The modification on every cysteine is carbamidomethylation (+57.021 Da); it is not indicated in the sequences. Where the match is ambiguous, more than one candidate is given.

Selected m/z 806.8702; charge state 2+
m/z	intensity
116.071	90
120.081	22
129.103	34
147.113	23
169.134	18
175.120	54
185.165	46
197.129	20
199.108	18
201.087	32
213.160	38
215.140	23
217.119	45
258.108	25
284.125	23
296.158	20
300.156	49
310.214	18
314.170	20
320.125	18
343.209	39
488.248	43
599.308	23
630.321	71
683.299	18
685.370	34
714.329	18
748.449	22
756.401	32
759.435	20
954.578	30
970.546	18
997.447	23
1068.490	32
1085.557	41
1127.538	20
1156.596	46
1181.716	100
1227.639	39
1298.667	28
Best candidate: LVEDAADPADAAEGATP [fairly confident]
Modified residues: none
Formula: C67H105N17O29
Monoisotopic mass: 1611.7264 Da
Intensity explained: 29%
Neutral mass: 1611.726 Da
Interpreted peaks:
116.071	90	y1+
120.081	22	?
129.103	34	?
147.113	23	?
169.134	18	?
175.120	54	?
185.165	46	a2+
197.129	20	?
199.108	18	y2-H2O+
201.087	32	?
213.160	38	b2+
215.140	23	?
217.119	45	y2+
258.108	25	DAA internal
284.125	23	ADP internal
296.158	20	?
300.156	49	?
310.214	18	?
314.170	20	?
320.125	18	?
343.209	39	?
488.248	43	?
599.308	23	b6+
630.321	71	?
683.299	18	?
685.370	34	?
714.329	18	b7+
748.449	22	?
756.401	32	?
759.435	20	?
954.578	30	?
970.546	18	?
997.447	23	b10+
1068.490	32	b11+
1085.557	41	?
1127.538	20	?
1156.596	46	?
1181.716	100	?
1227.639	39	?
1298.667	28	?

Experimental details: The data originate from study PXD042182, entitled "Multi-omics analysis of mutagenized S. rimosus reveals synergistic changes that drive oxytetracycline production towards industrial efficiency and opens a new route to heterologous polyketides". The sample was prepared from Streptomyces rimosus subsp. rimosus. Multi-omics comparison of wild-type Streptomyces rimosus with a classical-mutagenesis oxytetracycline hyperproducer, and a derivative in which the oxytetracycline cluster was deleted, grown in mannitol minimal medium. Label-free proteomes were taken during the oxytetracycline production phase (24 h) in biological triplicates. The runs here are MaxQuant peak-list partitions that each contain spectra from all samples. The sample: material: cells. The digestion used trypsin. Acquisition instrument: Q Exactive HF. Where isotope peaks gave a fragment's charge, it was converted to its singly charged m/z.